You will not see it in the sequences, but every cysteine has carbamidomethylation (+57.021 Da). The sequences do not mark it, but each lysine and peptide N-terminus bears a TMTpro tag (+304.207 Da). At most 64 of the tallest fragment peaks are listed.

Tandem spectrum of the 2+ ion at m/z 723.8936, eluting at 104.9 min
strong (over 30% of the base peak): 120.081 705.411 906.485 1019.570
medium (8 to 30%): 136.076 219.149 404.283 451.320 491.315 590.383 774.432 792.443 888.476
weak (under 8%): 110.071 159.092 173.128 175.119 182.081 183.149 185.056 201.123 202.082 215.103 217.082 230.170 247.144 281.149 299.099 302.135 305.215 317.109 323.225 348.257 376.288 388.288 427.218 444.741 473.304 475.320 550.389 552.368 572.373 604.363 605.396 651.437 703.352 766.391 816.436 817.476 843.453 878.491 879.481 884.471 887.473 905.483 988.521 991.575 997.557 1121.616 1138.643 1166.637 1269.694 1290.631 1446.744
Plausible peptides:
  VSVDSNLFVY 0.99
Elemental formula: C61[13C]7H104N12[15N]2O20 | Monoisotopic mass: 1445.7727 Da | Precursor error: -0.0 ppm | Intensity explained: 78% | Protein: Dmx-like 2 (Dmxl2, F1M3W5) | Protein positions: 1141-1150 | Organism: Rattus norvegicus | Neutral mass: 1445.773 Da | Residues the ladder does not order: none
Explained peaks: b6 at 906.49, F immonium at 120.08, b7 at 1019.57, b4 at 705.41, b5 at 792.44, b3 at 590.38, b5-H2O at 774.43, Y immonium at 136.08, b1 at 404.28, b2 at 491.32, b6-H2O at 888.48, internal-FV-CO at 219.15, a6 at 878.49, a7 at 991.58, b3-H2O at 572.37, internal-SN at 202.08, y2 at 281.15, whole tag at 305.22, y1 at 182.08, b8 at 1166.64, internal-SVD at 302.14, internal-FV at 247.14, internal-DSN-H2O at 299.10, internal-DSN at 317.11, b2-H2O at 473.30, internal-VD at 215.10, a8 at 1138.64, a1 at 376.29

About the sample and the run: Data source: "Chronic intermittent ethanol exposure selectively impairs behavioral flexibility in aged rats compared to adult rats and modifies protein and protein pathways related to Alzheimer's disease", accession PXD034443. Biological source: Rattus norvegicus. The sample: material: hippocampus; time: young adult (8 weeks old at start); tmt mix: ethanol gavage and water gavage rats; fraction: 4. enzyme=trypsin. Run on Q Exactive HF.